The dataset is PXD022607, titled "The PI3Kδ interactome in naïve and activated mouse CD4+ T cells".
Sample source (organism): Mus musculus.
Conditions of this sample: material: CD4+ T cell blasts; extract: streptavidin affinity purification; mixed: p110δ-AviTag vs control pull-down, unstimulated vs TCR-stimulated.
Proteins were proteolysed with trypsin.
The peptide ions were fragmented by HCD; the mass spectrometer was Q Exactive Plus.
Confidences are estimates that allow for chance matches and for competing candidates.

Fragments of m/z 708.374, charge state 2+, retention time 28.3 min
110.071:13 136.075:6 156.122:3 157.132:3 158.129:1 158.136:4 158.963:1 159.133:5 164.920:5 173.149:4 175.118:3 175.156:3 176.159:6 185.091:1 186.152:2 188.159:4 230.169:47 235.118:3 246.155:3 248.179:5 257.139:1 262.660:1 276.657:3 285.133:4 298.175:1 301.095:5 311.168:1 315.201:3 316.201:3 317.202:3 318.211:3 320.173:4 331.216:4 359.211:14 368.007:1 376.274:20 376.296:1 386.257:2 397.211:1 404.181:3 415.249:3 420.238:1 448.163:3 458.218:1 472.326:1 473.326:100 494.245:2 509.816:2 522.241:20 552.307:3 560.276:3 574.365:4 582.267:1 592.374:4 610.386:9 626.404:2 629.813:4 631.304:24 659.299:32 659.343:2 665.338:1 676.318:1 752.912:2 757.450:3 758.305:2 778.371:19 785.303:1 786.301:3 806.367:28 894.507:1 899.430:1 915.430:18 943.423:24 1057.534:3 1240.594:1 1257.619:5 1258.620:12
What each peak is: {"y1": 376.274, "y2": 473.326, "y3": 610.386, "y4": 757.450, "y5": 894.507, "y6": 1057.534, "b1": 359.211, "b2": 522.241, "b3": 659.299, "b4": 806.367, "b5": 943.423, "y3-H2O": 592.374, "a1": 331.216, "a2": 494.245, "a3": 631.304, "a4": 778.371, "a5": 915.430, "int. HP": 235.118, "int. HF-CO": 257.139, "int. HF": 285.133, "int. M[Dioxidation]H": 301.095, "int. M[Dioxidation]HF": 448.163, "imm H": 110.071, "whole tag": 230.169}
Peptide call: [TMT6plex]-EM[Dioxidation]HFHPK[TMT6plex]
Est. probability: 90%
Calculated monoisotopic mass: 1414.7433 Da; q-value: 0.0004; Neutral mass: 1414.733 Da; Order taken from the database: none